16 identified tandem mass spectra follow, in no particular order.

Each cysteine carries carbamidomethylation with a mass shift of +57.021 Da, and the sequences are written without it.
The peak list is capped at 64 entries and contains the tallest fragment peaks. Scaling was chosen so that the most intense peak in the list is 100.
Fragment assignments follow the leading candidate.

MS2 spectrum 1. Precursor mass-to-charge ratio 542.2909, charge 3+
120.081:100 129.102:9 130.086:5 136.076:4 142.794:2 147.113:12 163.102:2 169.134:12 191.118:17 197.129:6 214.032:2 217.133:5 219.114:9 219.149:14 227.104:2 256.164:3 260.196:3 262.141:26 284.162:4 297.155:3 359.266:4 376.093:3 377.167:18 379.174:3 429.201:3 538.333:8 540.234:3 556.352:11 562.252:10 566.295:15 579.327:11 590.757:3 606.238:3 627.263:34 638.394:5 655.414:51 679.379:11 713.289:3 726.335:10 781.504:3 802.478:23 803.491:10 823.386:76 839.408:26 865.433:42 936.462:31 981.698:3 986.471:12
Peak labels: 147.113 = y1 | 262.141 = y2 | 377.167 = y3 | 540.234 = y4 | 627.263 = y5 | 726.335 = y6 | 823.386 = y7 | 556.352 = b5 | 655.414 = b6 | 802.478 = b7 | 129.102 = y1-H2O | 130.086 = y1-NH3 | 538.333 = b5-H2O | 638.394 = b6-NH3 | 169.134 = int(PV-CO) | 197.129 = int(PV) | 284.162 = int(PVS) | 562.252 = int(PVSYN(+0.98)) | 120.081 = imm F | 136.076 = imm Y
Plausible peptides: {"KLNTVVFPVSYN(+0.98)DK": "99%"}
Formula: C75H117N17O23
Explained intensity: 63%
Cleavages seen: 9 of 13
Precursor neutral mass: 1623.851 Da

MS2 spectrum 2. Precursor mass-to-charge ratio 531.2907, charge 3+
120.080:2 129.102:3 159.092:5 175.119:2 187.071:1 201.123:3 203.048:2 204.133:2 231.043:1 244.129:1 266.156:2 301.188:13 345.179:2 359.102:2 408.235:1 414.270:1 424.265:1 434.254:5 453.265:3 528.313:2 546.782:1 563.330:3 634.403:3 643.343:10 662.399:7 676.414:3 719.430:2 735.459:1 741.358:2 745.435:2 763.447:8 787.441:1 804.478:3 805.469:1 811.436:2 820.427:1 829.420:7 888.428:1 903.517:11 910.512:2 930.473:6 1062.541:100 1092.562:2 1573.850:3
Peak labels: 204.133 = y2 | 301.188 = y3 | 414.270 = y4 | 528.313 = y5 | 643.343 = y6 | 829.420 = y7 | 930.473 = y8 | 662.399 = b6 | 763.447 = b7 | 129.102 = y1-H2O | 434.254 = b4-H2O | 266.156 = b5-H2O^2 | 745.435 = b7-H2O | 634.403 = a6 | 159.092 = imm W
Plausible peptides: {"RPPTPLTWN(+0.98)NLPGK": "95%", "RPPTPLTWNN(+0.98)LPGK": "5%"}
Same sequence; the site is what is uncertain.
Formula: C73H114N20O20
Explained intensity: 32%
Cleavages seen: 7 of 13
Precursor neutral mass: 1590.850 Da

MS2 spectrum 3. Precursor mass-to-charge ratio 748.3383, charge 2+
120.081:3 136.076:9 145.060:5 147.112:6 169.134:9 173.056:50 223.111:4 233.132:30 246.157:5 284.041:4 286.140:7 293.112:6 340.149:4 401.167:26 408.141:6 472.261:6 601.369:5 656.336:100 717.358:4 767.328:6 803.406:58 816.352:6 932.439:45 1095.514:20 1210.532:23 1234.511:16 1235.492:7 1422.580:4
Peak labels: 246.157 = y2 | 656.336 = y6 | 803.406 = y7 | 932.439 = y8 | 1095.514 = y9 | 1210.532 = y10 | 173.056 = b1 | 286.140 = b2 | 401.167 = b3 | 145.060 = a1 | 293.112 = int(YE) | 408.141 = int(DYE) | 120.081 = imm F | 136.076 = imm Y
Plausible peptides: {"(+43.01)-EIDYEFPSPEAR": "90%"}
Formula: C66H94N16O24
Explained intensity: 77%
Cleavages seen: 7 of 11
Precursor neutral mass: 1494.662 Da

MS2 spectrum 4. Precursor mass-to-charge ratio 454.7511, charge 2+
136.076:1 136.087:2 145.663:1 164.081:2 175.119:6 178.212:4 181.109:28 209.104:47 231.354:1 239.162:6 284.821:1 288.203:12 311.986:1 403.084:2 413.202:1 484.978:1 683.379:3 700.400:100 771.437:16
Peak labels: 175.119 = y1 | 288.203 = y2 | 700.400 = y6 | 771.437 = y7 | 209.104 = b2 | 683.379 = y6-NH3 | 181.109 = a2 | 413.202 = int(PSVE)
Plausible peptides: {"HAPSVELR": "95%"}
Formula: C39H65N13O12
Explained intensity: 90%
Cleavages seen: 4 of 7
Precursor neutral mass: 907.488 Da

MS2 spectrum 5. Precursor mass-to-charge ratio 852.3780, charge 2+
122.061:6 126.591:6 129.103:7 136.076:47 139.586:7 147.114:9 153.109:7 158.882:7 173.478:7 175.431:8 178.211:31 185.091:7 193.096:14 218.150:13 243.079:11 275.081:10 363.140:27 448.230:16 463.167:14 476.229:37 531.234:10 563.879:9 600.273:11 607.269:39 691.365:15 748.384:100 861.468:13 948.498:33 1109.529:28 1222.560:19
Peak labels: 147.114 = y1 | 218.150 = y2 | 691.365 = y7 | 748.384 = y8 | 861.468 = y9 | 948.498 = y10 | 1222.560 = y12 | 129.103 = y1-H2O | 243.079 = b2-H2O | 463.167 = b4-H2O | 275.081 = int(NC) | 136.076 = imm Y
Plausible peptides: {"EMGYNCSIGSSDALAK with an M+1 precursor": "90%"}
Formula: C69H111N19O27S2
Explained intensity: 51%
Cleavages seen: 7 of 15
Precursor neutral mass: 1702.741 Da (M+1 peak)

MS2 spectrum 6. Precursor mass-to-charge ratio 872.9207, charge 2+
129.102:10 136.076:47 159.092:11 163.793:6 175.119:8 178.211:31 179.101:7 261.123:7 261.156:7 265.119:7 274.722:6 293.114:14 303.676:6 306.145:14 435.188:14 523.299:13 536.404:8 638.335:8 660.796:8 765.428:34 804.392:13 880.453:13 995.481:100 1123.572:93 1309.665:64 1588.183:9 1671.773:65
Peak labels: 175.119 = y1 | 765.428 = y6 | 880.453 = y7 | 995.481 = y8 | 1123.572 = y9 | 1309.665 = y10 | 306.145 = b3 | 435.188 = b4 | 265.119 = int(YE-CO) | 293.114 = int(YE) | 136.076 = imm Y | 159.092 = imm W
Plausible peptides: {"AAYEWKDDSNYLLR with an M+1 precursor": "99%"}
Formula: C79H114N20O25
Explained intensity: 67%
Cleavages seen: 7 of 13
Precursor neutral mass: 1743.827 Da (M+1 peak)

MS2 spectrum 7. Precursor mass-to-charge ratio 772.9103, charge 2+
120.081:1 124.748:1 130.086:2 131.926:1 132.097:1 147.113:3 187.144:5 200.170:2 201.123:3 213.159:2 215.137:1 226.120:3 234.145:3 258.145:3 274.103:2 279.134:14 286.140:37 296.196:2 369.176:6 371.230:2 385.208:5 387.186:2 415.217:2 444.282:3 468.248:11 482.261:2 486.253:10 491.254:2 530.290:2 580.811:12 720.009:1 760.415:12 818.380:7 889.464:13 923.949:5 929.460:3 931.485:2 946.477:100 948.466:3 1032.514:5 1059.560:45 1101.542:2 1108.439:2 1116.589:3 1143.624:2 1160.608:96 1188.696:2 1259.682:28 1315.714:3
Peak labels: 147.113 = y1 | 234.145 = y2 | 444.282 = y4 | 760.415 = y6 | 889.464 = y7 | 946.477 = y8 | 1059.560 = y9 | 530.290 = y9^2 | 1160.608 = y10 | 580.811 = y10^2 | 1259.682 = y11 | 286.140 = b3 | 385.208 = b4 | 486.253 = b5 | 1101.542 = b10 | 130.086 = y1-NH3 | 929.460 = y8-NH3 | 468.248 = b5-H2O | 258.145 = a3 | 201.123 = int(VT) | 213.159 = int(IV) | 371.230 = int(VTIG)
Plausible peptides: {"GDIVTIGECRPLSK": "99%"}
Formula: C65H113N19O22S
Explained intensity: 83%
Cleavages seen: 9 of 13
Precursor neutral mass: 1543.806 Da

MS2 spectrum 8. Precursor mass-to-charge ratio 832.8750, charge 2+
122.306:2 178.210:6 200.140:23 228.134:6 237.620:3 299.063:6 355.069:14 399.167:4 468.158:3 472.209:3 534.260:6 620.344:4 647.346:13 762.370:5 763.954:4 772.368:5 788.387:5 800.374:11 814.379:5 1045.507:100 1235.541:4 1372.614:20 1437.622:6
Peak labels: 534.260 = y5 | 647.346 = y6 | 762.370 = y7 | 1045.507 = y9 | 228.134 = b2 | 472.209 = b4 | 1372.614 = y12-CH4SO | 200.140 = a2 | 800.374 = precursor-CH4SO^2 | 399.167 = int(PWD)
Plausible peptides: {"NIDEM(+15.99)PWDISQSGR with an M+1 precursor": "90%"}
Formula: C69H106N20O26S
Explained intensity: 74%
Cleavages seen: 6 of 13
Precursor neutral mass: 1663.735 Da (M+1 peak)

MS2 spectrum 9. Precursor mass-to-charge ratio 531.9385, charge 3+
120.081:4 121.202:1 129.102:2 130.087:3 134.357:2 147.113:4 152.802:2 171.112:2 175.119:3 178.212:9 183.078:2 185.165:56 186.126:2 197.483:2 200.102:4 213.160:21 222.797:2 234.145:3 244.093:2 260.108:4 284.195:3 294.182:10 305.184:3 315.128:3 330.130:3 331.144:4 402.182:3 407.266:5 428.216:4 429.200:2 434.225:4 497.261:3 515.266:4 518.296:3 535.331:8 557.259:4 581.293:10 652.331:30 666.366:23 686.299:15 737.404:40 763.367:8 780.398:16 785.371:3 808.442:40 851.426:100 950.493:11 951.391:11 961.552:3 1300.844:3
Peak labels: 147.113 = y1 | 294.182 = y2 | 407.266 = y3 | 535.331 = y4 | 666.366 = y5 | 737.404 = y6 | 808.442 = y7 | 428.216 = b4 | 557.259 = b5 | 686.299 = b6 | 785.371 = b7 | 129.102 = y1-H2O | 130.087 = y1-NH3 | 518.296 = y4-NH3 | 315.128 = int(NEA) | 330.130 = int(EAE) | 331.144 = int(AMQ) | 402.182 = int(AAMQ) | 429.200 = int(AEEV) | 120.081 = imm F
Plausible peptides: {"LNEAEEVAAMQIFK with an M+1 precursor": "99%"}
Formula: C70H113N17O23S
Explained intensity: 36%
Cleavages seen: 10 of 13
Precursor neutral mass: 1592.794 Da (M+1 peak)

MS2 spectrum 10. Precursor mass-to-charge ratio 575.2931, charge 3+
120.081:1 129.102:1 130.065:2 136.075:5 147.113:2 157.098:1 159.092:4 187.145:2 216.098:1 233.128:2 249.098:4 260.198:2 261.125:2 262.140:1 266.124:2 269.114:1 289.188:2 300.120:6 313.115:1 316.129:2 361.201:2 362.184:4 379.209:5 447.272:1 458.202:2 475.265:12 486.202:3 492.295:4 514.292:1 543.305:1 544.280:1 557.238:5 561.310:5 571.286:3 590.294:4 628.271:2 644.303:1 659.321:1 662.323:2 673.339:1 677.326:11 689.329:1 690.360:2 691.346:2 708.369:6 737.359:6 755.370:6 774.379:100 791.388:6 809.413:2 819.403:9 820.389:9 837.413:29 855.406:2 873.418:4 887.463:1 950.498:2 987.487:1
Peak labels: 147.113 = y1 | 289.188 = y3 | 475.265 = y4 | 590.294 = y5 | 677.326 = y6 | 774.379 = y7 | 887.463 = y8 | 673.339 = y12^2 | 266.124 = b2 | 379.209 = b3 | 492.295 = b4 | 708.369 = b6 | 837.413 = b7 | 950.498 = b8 | 129.102 = y1-H2O | 659.321 = y6-H2O | 249.098 = b2-NH3 | 361.201 = b3-H2O | 362.184 = b3-NH3 | 561.310 = b5-H2O | 690.360 = b6-H2O | 691.346 = b6-NH3 | 819.403 = b7-H2O | 820.389 = b7-NH3 | 809.413 = a7 | 300.120 = int(PSD) | 486.202 = int(PSDW) | 557.238 = int(PSDWA) | 628.271 = int(PSDWAA) | 159.092 = imm W
Plausible peptides: {"QHLLSEELPSDWAAK": "99%"}
Formula: C77H118N20O25
Explained intensity: 79%
Cleavages seen: 11 of 14
Precursor neutral mass: 1722.857 Da

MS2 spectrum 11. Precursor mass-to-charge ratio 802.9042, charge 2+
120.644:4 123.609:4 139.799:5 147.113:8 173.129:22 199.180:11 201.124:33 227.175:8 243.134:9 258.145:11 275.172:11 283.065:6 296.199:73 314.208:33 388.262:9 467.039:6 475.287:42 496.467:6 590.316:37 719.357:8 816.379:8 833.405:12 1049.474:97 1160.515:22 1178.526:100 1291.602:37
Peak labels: 147.113 = y1 | 275.172 = y2 | 475.287 = y4 | 590.316 = y5 | 719.357 = y6 | 833.405 = y7 | 1049.474 = y9 | 1178.526 = y10 | 1291.602 = y11 | 201.124 = b2 | 314.208 = b3 | 258.145 = y2-NH3 | 816.379 = y7-NH3 | 1160.515 = y10-H2O | 296.199 = b3-H2O | 173.129 = a2 | 199.180 = int(LL-CO) | 227.175 = int(LL) | 243.134 = int(LE)
Plausible peptides: {"ISLLESENEN(+0.98)SIQK": "98%"}
Formula: C67H113N17O28
Explained intensity: 93%
Cleavages seen: 10 of 13
Precursor neutral mass: 1603.794 Da

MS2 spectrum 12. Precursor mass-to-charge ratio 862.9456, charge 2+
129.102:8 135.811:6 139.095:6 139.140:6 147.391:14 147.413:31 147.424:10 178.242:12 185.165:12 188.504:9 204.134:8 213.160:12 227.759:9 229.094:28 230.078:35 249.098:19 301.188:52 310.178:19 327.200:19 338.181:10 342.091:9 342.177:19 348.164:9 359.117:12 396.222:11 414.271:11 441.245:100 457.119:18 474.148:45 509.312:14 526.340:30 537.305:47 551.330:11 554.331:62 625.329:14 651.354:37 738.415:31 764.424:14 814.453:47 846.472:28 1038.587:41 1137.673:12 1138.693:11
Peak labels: 204.134 = y2 | 301.188 = y3 | 414.271 = y4 | 551.330 = y5 | 1038.587 = y10 | 1137.673 = y11 | 230.078 = b2 | 359.117 = b3 | 474.148 = b4 | 129.102 = y1-H2O | 342.091 = b3-NH3 | 457.119 = b4-NH3 | 338.181 = int(TVH)
Plausible peptides: {"DNEDLVSTVTVHLPGK with an M+1 precursor": "99%"}
Formula: C74H122N20O27
Explained intensity: 28%
Cleavages seen: 9 of 15
Precursor neutral mass: 1723.877 Da (M+1 peak)

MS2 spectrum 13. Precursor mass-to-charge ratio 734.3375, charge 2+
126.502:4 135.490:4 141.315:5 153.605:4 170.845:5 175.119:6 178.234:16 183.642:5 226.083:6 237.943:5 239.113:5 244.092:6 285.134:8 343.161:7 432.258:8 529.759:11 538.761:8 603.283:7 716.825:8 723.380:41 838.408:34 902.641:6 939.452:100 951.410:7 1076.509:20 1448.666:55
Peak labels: 175.119 = y1 | 432.258 = y4 | 723.380 = y6 | 838.408 = y7 | 939.452 = y8 | 1076.509 = y9 | 538.761 = y9^2 | 244.092 = b2 | 529.759 = y9-H2O^2 | 603.283 = y10-H2O^2 | 226.083 = b2-H2O | 239.113 = int(HT) | 285.134 = int(FH)
Plausible peptides: {"ENFHTDYQGSLR with an M+1 precursor": "99%"}
Formula: C63H91N19O22
Explained intensity: 67%
Cleavages seen: 7 of 11
Precursor neutral mass: 1466.660 Da (M+1 peak)

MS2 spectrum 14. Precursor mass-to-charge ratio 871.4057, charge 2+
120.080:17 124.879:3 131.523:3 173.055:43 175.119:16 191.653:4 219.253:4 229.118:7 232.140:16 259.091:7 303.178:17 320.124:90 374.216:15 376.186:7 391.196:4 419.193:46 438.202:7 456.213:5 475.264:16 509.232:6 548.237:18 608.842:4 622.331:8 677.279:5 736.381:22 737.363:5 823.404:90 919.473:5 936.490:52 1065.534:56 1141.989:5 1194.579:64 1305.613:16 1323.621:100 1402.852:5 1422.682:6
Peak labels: 175.119 = y1 | 232.140 = y2 | 303.178 = y3 | 374.216 = y4 | 475.264 = y5 | 622.331 = y6 | 736.381 = y7 | 823.404 = y8 | 936.490 = y9 | 1065.534 = y10 | 1194.579 = y11 | 1323.621 = y12 | 1422.682 = y13 | 173.055 = b1 | 320.124 = b2 | 419.193 = b3 | 548.237 = b4 | 677.279 = b5 | 919.473 = y9-NH3 | 1305.613 = y12-H2O | 391.196 = a3 | 229.118 = int(VE) | 259.091 = int(EE) | 376.186 = int(FVE) | 120.080 = imm F
Plausible peptides: {"(+43.01)-EFVEEEISNFTAAGR": "90%"}
Formula: C75H112N20O28
Explained intensity: 93%
Cleavages seen: 14 of 14
Precursor neutral mass: 1740.797 Da

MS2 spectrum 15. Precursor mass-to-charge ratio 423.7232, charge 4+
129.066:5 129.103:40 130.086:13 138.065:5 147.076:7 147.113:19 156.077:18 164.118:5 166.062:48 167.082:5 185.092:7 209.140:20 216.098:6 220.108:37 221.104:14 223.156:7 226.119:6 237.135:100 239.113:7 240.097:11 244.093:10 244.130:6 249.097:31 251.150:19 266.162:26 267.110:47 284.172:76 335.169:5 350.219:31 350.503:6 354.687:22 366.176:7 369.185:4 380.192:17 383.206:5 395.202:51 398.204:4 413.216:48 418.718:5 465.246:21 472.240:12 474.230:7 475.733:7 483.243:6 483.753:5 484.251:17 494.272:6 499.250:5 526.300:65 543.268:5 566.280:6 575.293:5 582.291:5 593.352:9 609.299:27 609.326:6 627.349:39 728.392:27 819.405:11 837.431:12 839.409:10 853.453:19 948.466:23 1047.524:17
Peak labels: 147.113 = y1 | 284.172 = y2 | 413.216 = y3 | 526.300 = y4 | 627.349 = y5 | 728.392 = y6 | 237.135 = b2 | 350.219 = b3 | 465.246 = b4 | 354.687 = b6^2 | 418.718 = b7^2 | 129.103 = y1-H2O | 130.086 = y1-NH3 | 266.162 = y2-H2O | 395.202 = y3-H2O | 483.753 = y8-H2O^2 | 484.251 = y8-NH3^2 | 819.405 = b7-NH3 | 474.230 = b8-NH3^2 | 1047.524 = b9-H2O | 209.140 = a2 | 216.098 = int(N(+0.98)Q-CO) | 223.156 = int(HL-CO) | 239.113 = int(EH-CO) | 244.093 = int(N(+0.98)Q) | 244.130 = int(DK) | 249.097 = int(EH-H2O) | 251.150 = int(HL) | 267.110 = int(EH) | 366.176 = int(HLD) | 380.192 = int(IEH) | 472.240 = int(LDKN(+0.98)) | 494.272 = int(HLDK)
Plausible peptides: {"VHLDKN(+0.98)QQTTIEHK": "95%"}
Formula: C72H118N22O25
Explained intensity: 71%
Cleavages seen: 11 of 13
Precursor neutral mass: 1690.864 Da

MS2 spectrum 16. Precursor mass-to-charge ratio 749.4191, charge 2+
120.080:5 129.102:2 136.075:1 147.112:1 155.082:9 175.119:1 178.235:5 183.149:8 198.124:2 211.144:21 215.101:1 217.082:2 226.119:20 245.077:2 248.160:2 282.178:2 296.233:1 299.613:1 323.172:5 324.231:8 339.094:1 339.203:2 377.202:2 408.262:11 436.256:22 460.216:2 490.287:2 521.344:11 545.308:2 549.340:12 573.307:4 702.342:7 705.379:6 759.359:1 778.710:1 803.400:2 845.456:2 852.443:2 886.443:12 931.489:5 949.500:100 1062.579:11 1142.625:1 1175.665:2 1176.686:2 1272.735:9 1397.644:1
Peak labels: 147.112 = y1 | 248.160 = y2 | 377.202 = y3 | 490.287 = y4 | 705.379 = y7 | 852.443 = y8 | 949.500 = y9 | 1062.579 = y10 | 1175.665 = y11 | 1272.735 = y12 | 155.082 = b2 | 226.119 = b3 | 323.172 = b4 | 436.256 = b5 | 549.340 = b6 | 129.102 = y1-H2O | 931.489 = y9-H2O | 198.124 = a3 | 408.262 = a5 | 521.344 = a6 | 183.149 = int(PL-CO) | 211.144 = int(PL) | 324.231 = int(PLI) | 339.203 = int(GAPL) | 460.216 = int(PFSGA) | 573.307 = int(PFSGAL) | 120.080 = imm F
Plausible peptides: {"PGAPLIPFSGALETK": "99%"}
Formula: C70H112N16O20
Explained intensity: 85%
Cleavages seen: 11 of 14
Precursor neutral mass: 1496.824 Da

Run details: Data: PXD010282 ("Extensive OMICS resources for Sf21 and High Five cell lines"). The study's record names Spodoptera frugiperda and Trichoplusia ni. The digestion used trypsin. The software merged each recognised isotope cluster into one peak at charge 1.